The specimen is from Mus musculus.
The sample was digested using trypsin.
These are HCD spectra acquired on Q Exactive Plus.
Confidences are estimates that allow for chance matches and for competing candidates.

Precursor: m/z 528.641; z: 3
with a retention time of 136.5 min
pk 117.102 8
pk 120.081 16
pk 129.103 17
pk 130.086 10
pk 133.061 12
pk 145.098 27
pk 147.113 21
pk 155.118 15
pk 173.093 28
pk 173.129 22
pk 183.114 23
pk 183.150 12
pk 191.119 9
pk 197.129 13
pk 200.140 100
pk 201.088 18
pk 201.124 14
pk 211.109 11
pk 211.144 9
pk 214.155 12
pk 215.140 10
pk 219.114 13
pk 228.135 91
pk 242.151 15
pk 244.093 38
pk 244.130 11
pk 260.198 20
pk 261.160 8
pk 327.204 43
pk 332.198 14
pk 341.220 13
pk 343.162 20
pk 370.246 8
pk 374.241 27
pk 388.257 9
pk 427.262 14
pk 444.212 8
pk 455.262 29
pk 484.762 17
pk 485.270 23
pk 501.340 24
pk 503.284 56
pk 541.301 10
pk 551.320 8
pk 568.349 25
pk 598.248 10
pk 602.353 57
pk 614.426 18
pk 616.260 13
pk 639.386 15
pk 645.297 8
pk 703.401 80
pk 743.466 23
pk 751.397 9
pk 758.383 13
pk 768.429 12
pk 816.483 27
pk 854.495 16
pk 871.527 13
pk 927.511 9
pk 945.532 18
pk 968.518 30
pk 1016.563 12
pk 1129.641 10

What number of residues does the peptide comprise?
Peptide length = 14 residues.

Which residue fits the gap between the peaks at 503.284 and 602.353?
Taking the difference yields 99.069, in agreement with valine (V), residue mass 99.068.

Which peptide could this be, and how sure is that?
NLVQIAELTVENIK
Certainty: 99%

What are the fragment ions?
{"129.10": "y1-H2O", "130.09": "y1-NH3", "147.11": "y1", "173.09": "AE-CO internal", "173.13": "TV-CO internal", "183.11": "TV-H2O internal", "197.13": "LT-H2O internal", "200.14": "a2", "201.09": "AE internal", "201.12": "TV internal", "211.11": "b2-NH3", "214.16": "QI-CO internal", "215.14": "LT internal", "228.14": "b2", "242.15": "QI internal", "260.20": "y2", "327.20": "b3", "341.22": "LVQ internal", "374.24": "y3", "444.21": "TVEN internal", "455.26": "b4", "485.27": "y4-H2O", "503.28": "y4", "551.32": "b5-NH3", "568.35": "b5", "602.35": "y5", "639.39": "b6", "703.40": "y6", "751.40": "b7-NH3", "768.43": "b7", "816.48": "y7", "927.51": "y8-H2O", "945.53": "y8", "1016.56": "y9", "1129.64": "y10"}
Likely also present: DQVDSAVQELLQLK [z=3] - b2 244.09, b3 343.16, y3 388.26, y4 501.34, y5 614.43, b6 616.26, y6 743.47, y7 871.53